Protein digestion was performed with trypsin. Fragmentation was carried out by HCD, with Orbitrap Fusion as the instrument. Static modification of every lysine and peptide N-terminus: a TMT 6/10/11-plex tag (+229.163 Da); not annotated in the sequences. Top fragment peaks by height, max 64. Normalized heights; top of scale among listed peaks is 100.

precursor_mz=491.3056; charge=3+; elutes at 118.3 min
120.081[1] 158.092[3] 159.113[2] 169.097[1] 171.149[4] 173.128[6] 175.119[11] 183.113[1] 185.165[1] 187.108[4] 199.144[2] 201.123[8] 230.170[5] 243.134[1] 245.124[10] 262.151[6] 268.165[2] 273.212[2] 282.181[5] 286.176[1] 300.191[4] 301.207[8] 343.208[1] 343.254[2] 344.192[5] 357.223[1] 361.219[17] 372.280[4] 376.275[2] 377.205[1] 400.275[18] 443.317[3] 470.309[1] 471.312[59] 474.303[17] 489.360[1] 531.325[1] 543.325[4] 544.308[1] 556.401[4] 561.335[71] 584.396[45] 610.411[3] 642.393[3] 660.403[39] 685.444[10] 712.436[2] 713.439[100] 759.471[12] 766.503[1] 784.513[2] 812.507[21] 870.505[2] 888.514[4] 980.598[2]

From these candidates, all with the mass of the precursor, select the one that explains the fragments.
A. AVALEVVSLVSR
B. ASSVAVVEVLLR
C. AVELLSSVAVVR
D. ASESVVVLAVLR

A, that is, AVALEVVSLVSR. b and y ions with a match: 14 for A, 2 for B, 4 for C and 2 for D.

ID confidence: 0.99
Peaks accounted for:
ion	m/z
y1-NH3	158.092
VS-CO internal	159.113
VS-H2O internal	169.097
VV-CO internal	171.149
SL-CO internal	173.128
y1	175.119
SL-H2O internal	183.113
VS internal	187.108
VV internal	199.144
SL internal	201.123
tag ion	230.170
LE internal	243.134
y2-NH3	245.124
y2	262.151
VVS-H2O internal	268.165
a1	273.212
VSL-H2O internal	282.181
VVS internal	286.176
VSL internal	300.191
b1	301.207
y3-H2O	343.208
y3-NH3	344.192
y3	361.219
a2	372.280
b2	400.275
a3	443.317
b3	471.312
y4	474.303
y5-H2O	543.325
y5-NH3	544.308
a4	556.401
y5	561.335
b4	584.396
y6-H2O	642.393
y6	660.403
a5	685.444
b5	713.439
y7	759.471
a6	784.513
b6	812.507
y8-H2O	870.505
y8	888.514
b8-H2O	980.598